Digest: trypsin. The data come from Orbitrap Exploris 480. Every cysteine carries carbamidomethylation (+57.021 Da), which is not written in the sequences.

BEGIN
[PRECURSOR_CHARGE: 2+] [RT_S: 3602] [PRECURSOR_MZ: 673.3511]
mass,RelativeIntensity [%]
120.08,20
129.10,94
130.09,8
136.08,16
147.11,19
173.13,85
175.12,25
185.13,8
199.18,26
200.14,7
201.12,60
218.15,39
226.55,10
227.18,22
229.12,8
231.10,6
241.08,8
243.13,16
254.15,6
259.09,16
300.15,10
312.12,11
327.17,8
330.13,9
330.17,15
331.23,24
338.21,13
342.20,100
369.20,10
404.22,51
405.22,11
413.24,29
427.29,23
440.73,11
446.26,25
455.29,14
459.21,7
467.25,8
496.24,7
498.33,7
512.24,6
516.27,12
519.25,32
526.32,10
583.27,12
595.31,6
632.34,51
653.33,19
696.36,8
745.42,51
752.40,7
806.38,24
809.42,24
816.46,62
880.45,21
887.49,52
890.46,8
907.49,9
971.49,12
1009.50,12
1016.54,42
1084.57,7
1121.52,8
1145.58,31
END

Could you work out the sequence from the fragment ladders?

At charge 2+, a precursor m/z of 673.3511 gives a neutral mass of 1344.688 Da.

y ladder from the C-terminus, baseline water + proton = 19.018:
y1 175.12: +156.10 = R
y? 404.22: +229.10 = possibly Q + T (order not shown)
y? 519.25: +115.03 = D
y? 632.34: +113.09 = L/I
y? 745.42: +113.08 = L/I
y? 816.46: +71.04 = A
y? 887.49: +71.03 = A
y? 1016.54: +129.05 = E
y? 1145.58: +129.04 = E
Whole peptide (MH+) minus the last y ion: 200.11 = possibly L/I + S, or T + V (order not shown)

Reading the b ions from the N-terminus, with a proton (1.007) as the start:
b2 201.12: +200.11 = possibly L/I + S, or T + V (order not shown)
b3 330.17: +129.05 = E
b4 459.21: +129.04 = E

The steps fix (200.11 Da)EEAALLD(229.10 Da)R, where a mass stands for residues that they leave open. L = Leu or Ile.

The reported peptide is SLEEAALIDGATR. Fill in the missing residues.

- SL: calculated 200.116, observed 200.11
- GAT: calculated 229.106, observed 229.10
Total: 1344.689 Da calculated, 1344.688 Da from the precursor.

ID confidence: 99%
Labelled peaks:
a2	173.13
y1	175.12
internal AL	185.13
internal LI-28	199.18
b2	201.12
internal LI	227.18
internal ID	229.12
internal EE-28	231.10
internal EE-18	241.08
internal LE	243.13
internal EE	259.09
internal EEA-18	312.12
internal EEA	330.13
b3	330.17
internal LID	342.20
y4	404.22
internal ALID	413.24
b4	459.21
b5-18	512.24
y5	519.25
b6-18	583.27
y6	632.34
b7-18	696.36
y7	745.42
y8	816.46
y9	887.49
y10	1016.54
y11	1145.58